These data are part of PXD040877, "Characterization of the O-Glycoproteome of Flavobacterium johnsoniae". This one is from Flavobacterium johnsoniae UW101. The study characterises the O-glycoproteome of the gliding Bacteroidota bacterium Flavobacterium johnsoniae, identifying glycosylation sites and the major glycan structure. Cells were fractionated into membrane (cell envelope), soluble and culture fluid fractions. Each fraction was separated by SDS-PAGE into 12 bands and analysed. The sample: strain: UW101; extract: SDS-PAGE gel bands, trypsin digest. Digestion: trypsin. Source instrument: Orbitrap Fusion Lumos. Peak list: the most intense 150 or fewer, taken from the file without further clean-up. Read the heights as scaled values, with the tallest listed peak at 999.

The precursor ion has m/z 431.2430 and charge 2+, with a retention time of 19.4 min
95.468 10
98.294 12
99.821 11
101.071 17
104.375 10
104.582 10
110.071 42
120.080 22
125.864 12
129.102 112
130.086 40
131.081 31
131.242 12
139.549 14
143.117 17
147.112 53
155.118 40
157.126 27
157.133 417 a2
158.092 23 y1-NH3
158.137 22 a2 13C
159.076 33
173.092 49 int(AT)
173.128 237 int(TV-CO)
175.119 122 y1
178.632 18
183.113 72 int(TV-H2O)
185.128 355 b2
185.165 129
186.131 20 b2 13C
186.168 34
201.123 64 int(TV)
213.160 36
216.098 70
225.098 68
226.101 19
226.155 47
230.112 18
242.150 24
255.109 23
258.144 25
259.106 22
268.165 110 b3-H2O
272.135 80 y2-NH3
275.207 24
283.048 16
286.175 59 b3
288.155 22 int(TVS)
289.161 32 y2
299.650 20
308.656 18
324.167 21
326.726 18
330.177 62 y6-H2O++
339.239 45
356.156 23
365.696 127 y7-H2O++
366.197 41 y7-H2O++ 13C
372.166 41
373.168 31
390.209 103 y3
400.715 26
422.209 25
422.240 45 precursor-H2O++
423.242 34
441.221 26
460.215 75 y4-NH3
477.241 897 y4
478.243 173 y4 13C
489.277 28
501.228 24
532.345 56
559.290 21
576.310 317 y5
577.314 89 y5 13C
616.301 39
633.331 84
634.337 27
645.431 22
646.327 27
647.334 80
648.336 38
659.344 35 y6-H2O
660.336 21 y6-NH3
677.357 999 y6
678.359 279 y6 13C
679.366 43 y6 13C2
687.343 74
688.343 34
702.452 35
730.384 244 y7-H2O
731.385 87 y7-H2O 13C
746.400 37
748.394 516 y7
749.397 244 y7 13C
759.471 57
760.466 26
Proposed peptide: IATVSTNR, almost certain
Modifications: none
Calculated mass: 860.4716 Da
Precursor mass error: -0.2 ppm
Share of listed intensity explained: 74%
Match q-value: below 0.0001
From protein: Chitinase ChiA (chiA, A5FB63)
Position in protein: 1128-1135
Observed mass: 860.471 Da
Order not fixed by the main ion series: none
Another precursor seems to contribute: TGGLSGIKK (2+), giving 147.112 y1, 159.076 b2, 216.098 b3, 275.207 y2, 532.345 y5, 645.431 y6, 702.452 y7, 759.471 y8